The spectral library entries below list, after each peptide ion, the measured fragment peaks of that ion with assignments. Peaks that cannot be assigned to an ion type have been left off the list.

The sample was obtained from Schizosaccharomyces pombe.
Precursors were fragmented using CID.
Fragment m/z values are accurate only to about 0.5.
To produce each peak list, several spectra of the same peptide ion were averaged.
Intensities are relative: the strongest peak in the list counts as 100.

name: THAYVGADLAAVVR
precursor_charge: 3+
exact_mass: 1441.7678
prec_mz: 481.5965
mz: [221.1, 274.2, 373.4, 444.4, 445.4, 464.8, 491.4, 498.3, 500.5, 515.4, 516.3, 527.0, 535.8, 572.4, 585.3, 611.5, 634.9, 815.5]
height: [14, 15, 34, 75, 15, 72, 15, 19, 67, 48, 7, 16, 39, 7, 27, 100, 17, 14]
ion: ["b2-H2O", "y2", "y3", "y4", "y4+i", "b9²⁺", "b10-H2O²⁺", "y5-NH3", "b10²⁺", "y5", "y5+i", "b11-H2O²⁺", "b11²⁺", "b5", "b12²⁺", "y6-NH3 or b6-H2O", "b13²⁺", "b8"]
P(correct): 0.99